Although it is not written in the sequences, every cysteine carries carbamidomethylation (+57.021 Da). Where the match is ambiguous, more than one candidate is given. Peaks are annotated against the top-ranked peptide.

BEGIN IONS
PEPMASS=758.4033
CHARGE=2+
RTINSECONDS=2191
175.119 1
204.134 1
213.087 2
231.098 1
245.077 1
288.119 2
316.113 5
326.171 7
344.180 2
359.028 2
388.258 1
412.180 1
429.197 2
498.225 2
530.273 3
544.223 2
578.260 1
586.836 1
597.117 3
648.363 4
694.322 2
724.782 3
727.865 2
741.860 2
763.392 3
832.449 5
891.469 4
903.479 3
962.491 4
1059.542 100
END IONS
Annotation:
175.119,y1
213.087,b2-H2O
231.098,b2
326.171,b3-H2O
344.180,b3
412.180,int PAQD
530.273,y10++
648.363,y6
763.392,y7
891.469,y8
962.491,y9
1059.542,y10
First choice: ETLLPAQDITSATR
Assignment confidence: very high, 99%
Alternatives: nothing close
Chemical formula: C64H110N18O24; Theoretical neutral mass: 1514.7940 Da; Error: -1.3 ppm; Share of listed intensity explained: 76%; Neutral mass: 1514.792 Da; Residues the ladder does not order: E1-T2, I9-T13

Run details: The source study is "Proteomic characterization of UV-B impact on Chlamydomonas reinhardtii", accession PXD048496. Sample species: Chlamydomonas reinhardtii. Sample conditions: material: cells, membrane-enriched pellet; treatment: control (UV-B blocked); time: 16 h; medium: High Salt Medium. Peptides were produced with trypsin as the protease. The instrument was Q Exactive HF.